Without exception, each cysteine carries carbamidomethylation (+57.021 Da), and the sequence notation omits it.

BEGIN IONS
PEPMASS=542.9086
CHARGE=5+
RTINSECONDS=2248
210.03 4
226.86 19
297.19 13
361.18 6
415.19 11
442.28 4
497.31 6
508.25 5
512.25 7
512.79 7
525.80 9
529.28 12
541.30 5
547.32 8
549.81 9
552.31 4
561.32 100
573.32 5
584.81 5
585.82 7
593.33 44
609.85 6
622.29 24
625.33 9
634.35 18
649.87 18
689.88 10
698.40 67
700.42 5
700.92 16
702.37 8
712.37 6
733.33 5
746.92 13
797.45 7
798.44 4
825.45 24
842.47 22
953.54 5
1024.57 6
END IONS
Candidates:
1. REEPLSLKPAPPPISGPGYRPRPAK 99%
Monoisotopic mass: 2709.5079 Da; Precursor mass error: -0.5 ppm; Matched intensity: 69%; Cleavages seen: 13 of 24; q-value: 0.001
Labelled peaks: {"561.32": "b10++", "698.40": "y13++", "593.33": "y11++", "825.45": "b7", "649.87": "y12++", "297.19": "y3-H2O", "746.92": "y14++", "415.19": "b3", "689.88": "y13-NH3++", "625.33": "b5", "525.80": "b9++", "549.81": "y10++", "512.79": "y9-NH3++", "512.25": "b4", "797.45": "a7", "1024.57": "y9-NH3", "609.85": "b11++", "712.37": "b6", "953.54": "b8", "541.30": "y10-NH3++", "584.81": "y11-NH3++", "798.44": "b15-NH3++", "552.31": "b10-H2O++"}

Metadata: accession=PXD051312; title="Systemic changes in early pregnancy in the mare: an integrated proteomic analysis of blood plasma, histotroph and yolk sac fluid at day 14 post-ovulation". The sample under study is from Equus caballus. Conditions of this sample: health: non-pregnant; time: day 14 post-ovulation. The proteins were cleaved with trypsin. Peptides were fragmented with HCD.